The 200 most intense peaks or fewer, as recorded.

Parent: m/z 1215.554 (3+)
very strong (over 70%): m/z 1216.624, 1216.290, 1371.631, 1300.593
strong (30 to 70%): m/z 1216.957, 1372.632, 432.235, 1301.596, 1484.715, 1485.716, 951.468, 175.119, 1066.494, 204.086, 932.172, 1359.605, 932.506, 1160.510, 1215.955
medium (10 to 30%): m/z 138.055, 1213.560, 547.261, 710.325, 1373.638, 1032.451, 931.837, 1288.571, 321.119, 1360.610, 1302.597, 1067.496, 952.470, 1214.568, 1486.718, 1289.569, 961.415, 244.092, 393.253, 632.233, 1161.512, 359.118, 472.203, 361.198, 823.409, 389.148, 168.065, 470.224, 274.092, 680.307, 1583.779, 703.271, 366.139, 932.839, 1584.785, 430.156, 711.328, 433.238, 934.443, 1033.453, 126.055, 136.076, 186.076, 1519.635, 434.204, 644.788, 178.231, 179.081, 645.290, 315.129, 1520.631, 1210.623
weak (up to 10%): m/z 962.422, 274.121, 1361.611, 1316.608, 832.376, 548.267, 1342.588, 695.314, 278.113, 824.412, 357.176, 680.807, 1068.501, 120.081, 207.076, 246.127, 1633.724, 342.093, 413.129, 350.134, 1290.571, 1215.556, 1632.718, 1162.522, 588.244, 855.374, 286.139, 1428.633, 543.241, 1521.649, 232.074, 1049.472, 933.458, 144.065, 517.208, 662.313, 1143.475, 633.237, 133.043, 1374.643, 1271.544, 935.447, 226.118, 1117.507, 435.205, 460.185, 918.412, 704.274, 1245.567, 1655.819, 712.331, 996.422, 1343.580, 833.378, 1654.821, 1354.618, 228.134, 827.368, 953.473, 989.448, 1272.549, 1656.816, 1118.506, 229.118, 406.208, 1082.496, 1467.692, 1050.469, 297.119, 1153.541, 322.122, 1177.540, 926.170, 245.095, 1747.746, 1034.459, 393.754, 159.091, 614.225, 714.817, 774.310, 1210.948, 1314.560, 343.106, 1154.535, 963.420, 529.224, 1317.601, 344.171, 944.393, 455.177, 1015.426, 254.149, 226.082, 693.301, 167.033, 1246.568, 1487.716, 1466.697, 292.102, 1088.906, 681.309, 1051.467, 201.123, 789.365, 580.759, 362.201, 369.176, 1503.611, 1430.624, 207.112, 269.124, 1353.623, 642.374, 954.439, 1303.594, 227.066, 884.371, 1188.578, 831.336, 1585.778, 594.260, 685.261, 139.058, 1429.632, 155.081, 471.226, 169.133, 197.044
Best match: (carb)-YNLNFHEAQQAC(cam)LDQDAVIASFDQLYDAWR
Confidence: 60%
Close rivals: another sequence or form - 40%
Measured neutral mass: 3643.640 Da
Peak annotations: 120.081: imm(F), 133.043: imm(C(cam)), 136.076: imm(Y), 159.091: imm(W), 175.119: y1, 179.081: a1, 201.123: int. LD-CO, 207.076: b1, 228.134: int. NL, 229.118: int. LD, 232.074: int. AC(cam), 244.092: int. DQ, 245.095: int. DQ isotope, 246.127: int. C(cam)L-CO, 274.121: int. C(cam)L, 286.139: int. DAV, 315.129: int. QDA, 321.119: b2, 322.122: b2 isotope, 344.171: y2-NH3, 350.134: int. SFD, 357.176: int. LDQ, 359.118: int. DQD, 361.198: y2, 362.201: y2 isotope, 389.148: int. C(cam)LD, 406.208: a3, 430.156: int. DQDA, 432.235: y3, 433.238: y3 isotope, 434.204: b3, 435.205: b3 isotope, 460.185: int. AC(cam)LD, 472.203: b7-H2O^2, 517.208: int. C(cam)LDQ, 547.261: y4, 548.267: y4 isotope, 580.759: b9^2, 644.788: b10^2, 645.290: b10^2 isotope, 680.307: b11^2, 680.807: b11^2 isotope, 681.309: b11^2 2nd isotope, 693.301: y5-NH3, 695.314: b5, 710.325: y5, 711.328: y5 isotope, 712.331: y5 2nd isotope, 823.409: y6, 824.412: y6 isotope, 832.376: b6, 833.378: b6 isotope, 933.458: y7-H2O, 934.443: y7-NH3, 935.447: y7-NH3 isotope, 944.393: b7-NH3, 951.468: y7, 952.470: y7 isotope, 953.473: y7 2nd isotope, 961.415: b7, 962.422: b7 isotope, 963.420: b7 2nd isotope, 1015.426: b8-NH3, 1032.451: b8, 1033.453: b8 isotope, 1034.459: b8 2nd isotope, 1049.472: y8-NH3, 1050.469: y8-NH3 isotope, 1051.467: y8-NH3 2nd isotope, 1066.494: y8, 1067.496: y8 isotope, 1068.501: y8 2nd isotope, 1143.475: b9-NH3, 1160.510: b9, 1161.512: b9 isotope, 1162.522: b9 2nd isotope, 1213.560: y9, 1214.568: y9 isotope, 1215.556: precursor^3, 1271.544: b10-NH3, 1272.549: b10-NH3 isotope, 1288.571: b10, 1289.569: b10 isotope, 1290.571: b10 2nd isotope, 1300.593: y10, 1301.596: y10 isotope, 1302.597: y10 2nd isotope, 1303.594: y10 3rd isotope, 1342.588: b11-NH3, 1343.580: b11-NH3 isotope, 1353.623: y11-H2O, 1354.618: y11-H2O isotope, 1359.605: b11, 1360.610: b11 isotope, 1361.611: b11 2nd isotope, 1371.631: y11, 1372.632: y11 isotope, 1373.638: y11 2nd isotope, 1374.643: y11 3rd isotope, 1466.697: y12-H2O, 1467.692: y12-NH3, 1484.715: y12, 1485.716: y12 isotope, 1486.718: y12 2nd isotope, 1487.716: y12 3rd isotope, 1519.635: b12, 1520.631: b12 isotope, 1583.779: y13, 1584.785: y13 isotope, 1585.778: y13 2nd isotope, 1632.718: b13, 1633.724: b13 isotope, 1654.821: y14, 1655.819: y14 isotope, 1656.816: y14 2nd isotope, 1747.746: b14

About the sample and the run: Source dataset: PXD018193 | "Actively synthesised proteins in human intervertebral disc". In terms of species, the sample is from Homo sapiens. The sample: material: annulus fibrosus; treatment: ex vivo explant culture with heavy arginine and lysine in hypoxia (1% oxygen); time: 7 days; medium: arginine- and lysine-free alpha-MEM with 10% dialysed FBS, Arg6 and Lys4. The enzyme used for digestion was trypsin. Instrument and fragmentation method: Orbitrap Fusion Lumos, HCD.